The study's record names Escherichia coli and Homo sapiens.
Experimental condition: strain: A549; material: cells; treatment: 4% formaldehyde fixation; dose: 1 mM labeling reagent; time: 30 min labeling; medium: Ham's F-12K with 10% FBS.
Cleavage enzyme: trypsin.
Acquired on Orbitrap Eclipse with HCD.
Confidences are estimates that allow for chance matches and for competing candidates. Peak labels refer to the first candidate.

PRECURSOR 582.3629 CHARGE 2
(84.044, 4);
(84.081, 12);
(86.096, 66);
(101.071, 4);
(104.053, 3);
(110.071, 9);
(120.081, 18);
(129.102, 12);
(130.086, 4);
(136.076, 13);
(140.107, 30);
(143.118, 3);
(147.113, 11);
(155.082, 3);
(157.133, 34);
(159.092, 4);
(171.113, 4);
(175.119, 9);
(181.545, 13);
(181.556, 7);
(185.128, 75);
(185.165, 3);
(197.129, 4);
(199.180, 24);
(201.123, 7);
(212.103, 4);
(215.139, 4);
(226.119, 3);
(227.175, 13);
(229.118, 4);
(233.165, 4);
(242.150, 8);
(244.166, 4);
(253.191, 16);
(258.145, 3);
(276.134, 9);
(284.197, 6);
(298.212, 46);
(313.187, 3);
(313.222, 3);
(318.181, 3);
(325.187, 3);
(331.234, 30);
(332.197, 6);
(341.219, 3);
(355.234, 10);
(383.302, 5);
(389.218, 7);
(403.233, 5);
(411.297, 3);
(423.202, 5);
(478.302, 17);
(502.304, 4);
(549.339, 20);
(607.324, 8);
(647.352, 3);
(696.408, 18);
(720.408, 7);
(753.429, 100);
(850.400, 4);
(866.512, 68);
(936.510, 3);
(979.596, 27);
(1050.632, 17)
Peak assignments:
  84.081 immonium K-NH3
  86.096 immonium L/I
  120.081 immonium F
  129.102 y1-H2O+
  130.086 y1-NH3+
  143.118 internal LG-CO
  147.113 y1+
  157.133 a2+
  171.113 internal LG
  185.128 b2+
  199.180 internal IL-CO
  227.175 internal IL
  276.134 internal GFA
  284.197 internal ILG
  298.212 b3+
  313.222 y2-H2O+
  318.181 internal LGF
  331.234 y2+
  332.197 internal FK(prop)
  355.234 internal AILG
  383.302 a4+
  389.218 internal LGFA
  403.233 internal AFK(prop)
  411.297 b4+
  423.202 internal GFAF
  478.302 y3+
  549.339 y4+
  696.408 y5+
  753.429 y6+
  866.512 y7+
  979.596 y8+
  1050.632 y9+
Possible peptides:
1) IAILGFAFK(prop)K (90%)
Modified residues: propionylation on K9; Chemical formula: C59H94N12O12; Precursor mass error: -0.1 ppm; Cleavages seen: 9 of 9; From protein: UDP-glucose 6-dehydrogenase (UGDH, O60701); Species: Homo sapiens; Measured neutral mass: 1162.711 Da; Residues whose order the peaks leave open: none